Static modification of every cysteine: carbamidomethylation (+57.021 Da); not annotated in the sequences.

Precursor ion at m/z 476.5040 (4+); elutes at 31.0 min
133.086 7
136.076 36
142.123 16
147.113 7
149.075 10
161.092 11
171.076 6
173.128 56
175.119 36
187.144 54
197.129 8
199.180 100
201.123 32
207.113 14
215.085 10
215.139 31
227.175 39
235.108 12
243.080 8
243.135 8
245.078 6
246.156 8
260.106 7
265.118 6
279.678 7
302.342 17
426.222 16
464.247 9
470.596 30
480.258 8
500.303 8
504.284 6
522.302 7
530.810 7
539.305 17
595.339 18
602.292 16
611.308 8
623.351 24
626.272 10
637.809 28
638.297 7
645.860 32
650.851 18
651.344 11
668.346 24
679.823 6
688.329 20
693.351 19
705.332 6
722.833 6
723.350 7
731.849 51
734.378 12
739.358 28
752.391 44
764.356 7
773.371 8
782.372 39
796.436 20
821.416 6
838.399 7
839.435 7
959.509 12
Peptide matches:
- LIITSTADEYKEINHR - 70%
- LLITSTADEYKEINHR - 30%
Neutral mass: 1901.987 Da
Peak annotations, taking the likeliest candidate:
136.076: imm. Y
175.119: y1
187.144: internal IT-CO
197.129: internal IT-H2O
199.180: a2
215.139: internal IT
227.175: b2
243.135: internal EI
245.078: internal DE
426.222: y3
480.258: y7(2+)
539.305: y4
602.292: y9(2+)
637.809: y10(2+)
668.346: y5
679.823: y11-NH3(2+)
688.329: y11(2+)
722.833: y12-H2O(2+)
731.849: y12(2+)
773.371: y13-H2O(2+)
782.372: y13(2+)
796.436: y6
959.509: y7

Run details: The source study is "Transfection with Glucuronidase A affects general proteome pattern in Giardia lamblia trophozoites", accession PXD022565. Biological source: Giardia duodenalis assemblage B. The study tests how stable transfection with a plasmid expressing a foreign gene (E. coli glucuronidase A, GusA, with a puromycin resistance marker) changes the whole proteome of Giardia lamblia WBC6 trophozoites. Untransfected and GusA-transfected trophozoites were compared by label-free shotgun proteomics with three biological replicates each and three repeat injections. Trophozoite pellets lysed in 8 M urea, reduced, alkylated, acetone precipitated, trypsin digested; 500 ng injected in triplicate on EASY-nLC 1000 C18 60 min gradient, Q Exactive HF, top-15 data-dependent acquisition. The sample: strain: WBC6; material: trophozoites; genotype: wild type (untransfected); medium: modified TYI-S-33. The sample was digested using trypsin. Spectra were recorded on Q Exactive HF using HCD fragmentation.